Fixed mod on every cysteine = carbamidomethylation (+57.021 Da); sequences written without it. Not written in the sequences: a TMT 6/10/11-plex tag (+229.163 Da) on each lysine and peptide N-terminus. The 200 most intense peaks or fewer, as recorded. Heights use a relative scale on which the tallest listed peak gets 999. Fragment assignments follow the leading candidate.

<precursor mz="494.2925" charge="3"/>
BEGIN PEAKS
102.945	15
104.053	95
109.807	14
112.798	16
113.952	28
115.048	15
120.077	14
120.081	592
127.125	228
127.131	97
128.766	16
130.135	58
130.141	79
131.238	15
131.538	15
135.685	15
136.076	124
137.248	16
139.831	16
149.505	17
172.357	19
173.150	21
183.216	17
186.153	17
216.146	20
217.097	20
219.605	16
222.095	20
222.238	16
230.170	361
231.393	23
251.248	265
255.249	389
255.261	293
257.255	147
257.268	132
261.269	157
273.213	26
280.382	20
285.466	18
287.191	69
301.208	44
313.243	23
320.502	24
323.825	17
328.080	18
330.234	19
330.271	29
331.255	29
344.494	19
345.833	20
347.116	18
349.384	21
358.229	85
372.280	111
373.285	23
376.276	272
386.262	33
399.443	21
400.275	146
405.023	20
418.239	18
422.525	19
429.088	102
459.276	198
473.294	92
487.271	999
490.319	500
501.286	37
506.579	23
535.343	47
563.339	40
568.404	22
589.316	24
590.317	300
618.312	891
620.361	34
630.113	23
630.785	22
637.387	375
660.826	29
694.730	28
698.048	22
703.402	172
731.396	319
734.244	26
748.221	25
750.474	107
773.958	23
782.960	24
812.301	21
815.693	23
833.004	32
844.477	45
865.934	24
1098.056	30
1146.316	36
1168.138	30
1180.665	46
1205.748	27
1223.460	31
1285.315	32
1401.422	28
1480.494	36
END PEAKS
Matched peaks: 376.28 = y1 +K, 490.32 = y2 +N, 637.39 = y3 +F, 750.47 = y4 +L, 1180.67 = y8, 301.21 = b1 +A, 358.23 = b2 +G, 487.27 = b3 +E, 618.31 = b4 +M, 731.40 = b5 +L, 844.48 = b6 +L, 473.29 = y2-NH3, 620.36 = y3-NH3, 273.21 = a1, 330.23 = a2, 459.28 = a3, 590.32 = a4, 703.40 = a5, 104.05 = Imm-M, 120.08 = Imm-F, 230.17 = tag ion, 127.13 = tag reporter, 127.13 = tag reporter, 130.14 = tag reporter, 130.14 = tag reporter
Call: AGEMLLFNK (confident)
Elemental formula: C62[13C]8H115N13[15N]2O17S | Calculated mass: 1479.8525 Da | Error: +2.1 ppm | Explained intensity: 63% | Protein match: Enoyl-CoA delta isomerase 2 (A0A3Q2DEZ3) | Protein positions: 299-307 | Order taken from the database: none

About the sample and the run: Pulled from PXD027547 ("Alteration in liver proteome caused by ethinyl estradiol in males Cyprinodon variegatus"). Organism of origin: Cyprinodon variegatus. The digest was prepared with trypsin. Measured on LTQ Orbitrap Elite.